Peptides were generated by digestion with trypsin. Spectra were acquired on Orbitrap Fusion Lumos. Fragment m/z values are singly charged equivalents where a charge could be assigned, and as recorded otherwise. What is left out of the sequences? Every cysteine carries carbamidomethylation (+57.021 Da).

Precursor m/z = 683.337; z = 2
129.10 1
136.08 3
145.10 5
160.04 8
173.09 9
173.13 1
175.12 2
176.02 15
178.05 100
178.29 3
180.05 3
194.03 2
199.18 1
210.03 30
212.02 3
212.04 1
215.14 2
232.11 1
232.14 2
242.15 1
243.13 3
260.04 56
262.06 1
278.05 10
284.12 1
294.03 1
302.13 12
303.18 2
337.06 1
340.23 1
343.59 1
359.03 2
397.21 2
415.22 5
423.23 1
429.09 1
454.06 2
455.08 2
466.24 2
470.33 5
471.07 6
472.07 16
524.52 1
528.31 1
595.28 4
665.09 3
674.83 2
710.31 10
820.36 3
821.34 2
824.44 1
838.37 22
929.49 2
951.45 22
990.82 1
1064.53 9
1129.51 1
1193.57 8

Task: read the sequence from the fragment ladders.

Neutral mass 1364.659 Da (precursor m/z 683.337, 2+).

Series: y; read from: C-terminus; start: water plus a proton (19.018):
y1 175.12: +156.10 = R
y2 232.14: +57.02 = G
y3 303.18: +71.04 = A
y4 466.24: +163.06 = Y
y5 595.28: +129.04 = E
y6 710.31: +115.03 = D
y7 838.37: +128.06 = Q
y8 951.45: +113.08 = L/I
y9 1064.53: +113.08 = L/I
y10 1193.57: +129.04 = E
Taking the last y ion from MH+ leaves 172.10 = a gap (could be A + T, in either order)

b ions, from the N-terminus, starting at a proton (1.007):
b2 173.09: +172.08 = a gap (could be A + T, in either order)
b3 302.13: +129.04 = E
b4 415.22: +113.09 = L/I
b5 528.31: +113.09 = L/I

So far the sequence reads <172.08>ELLQDEYAGR, with masses in place of the unread parts. Read L as L or I.

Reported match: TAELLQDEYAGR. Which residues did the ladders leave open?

TA weighs 172.085, for the gap of 172.08.
The whole peptide comes to 1364.657 Da, against 1364.659 measured.

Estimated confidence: 0.99
Assigned peaks: imm. Y at 136.08; a2 at 145.10; b2 at 173.09; y1 at 175.12; y2 at 232.14; b3-18 at 284.12; b3 at 302.13; y3 at 303.18; b4-18 at 397.21; b4 at 415.22; y4 at 466.24; b5 at 528.31; y5 at 595.28; precursor-17^2 at 674.83; y6 at 710.31; y7-18 at 820.36; y7-17 at 821.34; y7 at 838.37; y8 at 951.45; y9 at 1064.53; y10 at 1193.57